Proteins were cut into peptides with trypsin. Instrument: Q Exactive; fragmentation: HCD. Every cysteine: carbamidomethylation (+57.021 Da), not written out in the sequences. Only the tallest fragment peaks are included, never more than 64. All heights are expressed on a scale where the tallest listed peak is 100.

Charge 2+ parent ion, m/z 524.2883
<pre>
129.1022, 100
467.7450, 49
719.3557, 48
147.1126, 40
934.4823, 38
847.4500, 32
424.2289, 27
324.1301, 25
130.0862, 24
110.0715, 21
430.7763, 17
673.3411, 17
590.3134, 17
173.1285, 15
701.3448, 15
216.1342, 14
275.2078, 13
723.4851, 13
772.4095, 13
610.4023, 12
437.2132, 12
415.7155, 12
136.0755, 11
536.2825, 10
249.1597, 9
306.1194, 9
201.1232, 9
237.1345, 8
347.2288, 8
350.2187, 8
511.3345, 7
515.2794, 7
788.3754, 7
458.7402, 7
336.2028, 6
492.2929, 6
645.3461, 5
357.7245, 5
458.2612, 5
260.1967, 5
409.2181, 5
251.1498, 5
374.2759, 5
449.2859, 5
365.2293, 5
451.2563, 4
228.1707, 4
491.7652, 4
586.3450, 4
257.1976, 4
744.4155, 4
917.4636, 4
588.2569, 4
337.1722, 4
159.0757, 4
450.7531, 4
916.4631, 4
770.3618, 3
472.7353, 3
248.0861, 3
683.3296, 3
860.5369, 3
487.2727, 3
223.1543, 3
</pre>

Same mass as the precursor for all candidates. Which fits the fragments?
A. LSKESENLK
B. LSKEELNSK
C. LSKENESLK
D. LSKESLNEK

C (LSKENESLK). Count of matched b and y ions: 11 for A, 9 for B, 13 for C and 10 for D.

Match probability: 0.99
Explained peaks: y1-H2O 129.10, y8^2+ 467.75, y6 719.36, y1 147.11, y8 934.48, y7 847.45, y7^2+ 424.23, y1-NH3 130.09, y5 590.31, a2 173.13, b6 701.34, int SK 216.13, y7-NH3^2+ 415.72, b2 201.12, y3 347.23, prec-H2O^2+ 515.28, b7 788.38, y8-H2O^2+ 458.74, b4 458.26, y2 260.20, y8-NH3 917.46, b7-H2O 770.36, b6-H2O 683.33